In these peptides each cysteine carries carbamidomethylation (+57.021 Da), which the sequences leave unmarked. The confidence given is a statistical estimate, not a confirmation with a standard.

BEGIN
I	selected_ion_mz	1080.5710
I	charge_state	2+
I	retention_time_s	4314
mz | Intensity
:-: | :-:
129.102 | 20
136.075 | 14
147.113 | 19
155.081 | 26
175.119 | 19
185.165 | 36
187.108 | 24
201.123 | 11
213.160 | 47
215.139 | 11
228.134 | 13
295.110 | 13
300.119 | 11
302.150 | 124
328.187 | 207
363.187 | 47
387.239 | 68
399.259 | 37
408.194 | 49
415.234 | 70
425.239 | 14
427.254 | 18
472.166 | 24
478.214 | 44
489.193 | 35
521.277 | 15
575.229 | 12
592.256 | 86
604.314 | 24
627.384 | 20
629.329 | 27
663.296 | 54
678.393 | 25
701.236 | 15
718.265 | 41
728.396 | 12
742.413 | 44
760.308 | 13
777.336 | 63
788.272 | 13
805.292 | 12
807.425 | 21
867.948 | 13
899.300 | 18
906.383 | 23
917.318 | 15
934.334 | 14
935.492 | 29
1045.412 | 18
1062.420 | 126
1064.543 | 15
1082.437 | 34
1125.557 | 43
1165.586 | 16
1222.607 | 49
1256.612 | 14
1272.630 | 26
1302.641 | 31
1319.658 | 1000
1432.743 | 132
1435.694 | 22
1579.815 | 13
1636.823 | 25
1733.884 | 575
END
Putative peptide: LVDVPGFLPGTEQEYGGIIR
Conf.: 0.99
Chemical formula: C99H154N24O30; Monoisotopic mass: 2159.1263 Da; Precursor error: +0.5 ppm; Intensity explained: 68%; Bond coverage: 13 of 19; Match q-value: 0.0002; Residues the ladder does not order: L1-V2, Q13-E14, Y15-I19
Assignments: 136.075 is imm(Y), 155.081 is PG internal, 175.119 is y1, 185.165 is a2, 213.160 is b2, 228.134 is GGI internal, 302.150 is PGF internal, 328.187 is b3, 399.259 is a4, 415.234 is PGFL internal, 427.254 is b4, 678.393 is y6, 728.396 is b7, 935.492 is y8, 1064.543 is y9, 1165.586 is y10, 1222.607 is y11, 1302.641 is y12-NH3, 1319.658 is y12, 1432.743 is y13, 1579.815 is y14, 1636.823 is y15, 1733.884 is y16

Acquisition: For digestion, trypsin was used. Which instrument? Orbitrap Exploris 480.